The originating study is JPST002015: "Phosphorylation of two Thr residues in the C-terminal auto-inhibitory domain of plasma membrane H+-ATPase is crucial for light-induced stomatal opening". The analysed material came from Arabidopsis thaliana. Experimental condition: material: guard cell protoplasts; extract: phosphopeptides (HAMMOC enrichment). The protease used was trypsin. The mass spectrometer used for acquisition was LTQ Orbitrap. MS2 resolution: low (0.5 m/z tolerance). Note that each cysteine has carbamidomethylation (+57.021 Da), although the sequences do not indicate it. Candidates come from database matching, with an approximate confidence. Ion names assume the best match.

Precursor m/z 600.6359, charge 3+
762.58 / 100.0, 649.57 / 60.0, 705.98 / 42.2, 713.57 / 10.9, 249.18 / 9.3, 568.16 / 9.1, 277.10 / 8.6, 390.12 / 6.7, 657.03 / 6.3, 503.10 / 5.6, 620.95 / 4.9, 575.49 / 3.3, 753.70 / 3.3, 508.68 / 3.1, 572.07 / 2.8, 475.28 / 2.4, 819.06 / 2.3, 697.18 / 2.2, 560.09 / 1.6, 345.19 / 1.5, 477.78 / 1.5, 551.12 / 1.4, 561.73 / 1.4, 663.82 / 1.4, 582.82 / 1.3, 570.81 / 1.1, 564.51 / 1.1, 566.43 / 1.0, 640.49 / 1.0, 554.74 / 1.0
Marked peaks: a2 at 249.18 | b2 at 277.10 | b3 at 390.12 | a4 at 475.28 | b4 at 503.10 | y14(3+) at 508.68 | precursor-98(3+) at 568.16 | y5-98 at 572.07 | y12(2+) at 649.57 | y13-98(2+) at 657.03 | y13(2+) at 705.98 | b13(2+) or y14-98(2+) at 713.57 | y14(2+) at 762.58
Peptide: YLLLGGNDGKVES(+79.97)INK
Match probability: 0.99
Mods: phosphorylation on S13; Mass error: -0.4 ppm; Intensity explained: 89%; Bond coverage: 3 of 15; Source protein: Glycerol-3-phosphate 2-O-acyltransferase 4 (GPAT4, Q9LMM0); Residues: 483-498; Neutral mass: 1798.886 Da